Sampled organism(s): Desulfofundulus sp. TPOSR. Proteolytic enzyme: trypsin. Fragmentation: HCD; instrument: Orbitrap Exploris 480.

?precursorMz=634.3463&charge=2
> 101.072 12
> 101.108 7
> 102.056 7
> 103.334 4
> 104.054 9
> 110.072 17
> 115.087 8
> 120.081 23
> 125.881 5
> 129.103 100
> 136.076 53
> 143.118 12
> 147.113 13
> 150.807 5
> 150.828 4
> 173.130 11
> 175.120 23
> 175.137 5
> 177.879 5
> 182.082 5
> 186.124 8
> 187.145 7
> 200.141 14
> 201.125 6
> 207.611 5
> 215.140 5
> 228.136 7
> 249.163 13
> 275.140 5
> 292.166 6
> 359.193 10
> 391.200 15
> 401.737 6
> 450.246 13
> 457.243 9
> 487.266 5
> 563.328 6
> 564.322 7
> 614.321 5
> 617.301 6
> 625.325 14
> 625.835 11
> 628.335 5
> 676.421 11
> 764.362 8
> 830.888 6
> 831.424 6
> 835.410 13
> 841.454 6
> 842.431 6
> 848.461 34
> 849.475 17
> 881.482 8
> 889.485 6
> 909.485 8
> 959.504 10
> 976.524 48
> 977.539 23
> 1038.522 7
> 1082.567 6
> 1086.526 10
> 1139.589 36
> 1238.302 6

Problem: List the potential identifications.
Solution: KYQGDLIGAFR (prob. 99%)

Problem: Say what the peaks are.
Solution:
mz,ion
101.072,Imm-Q
101.108,a(1)
120.081,Imm-F
136.076,Imm-Y
175.120,y(1)
275.140,b(2)-NH3
292.166,b(2)
450.246,y(4)
563.328,y(5)
625.835,prec-NH3++
676.421,y(6)
831.424,y(8)-NH3
848.461,y(8)
959.504,y(9)-NH3
976.524,y(9)
1139.589,y(10)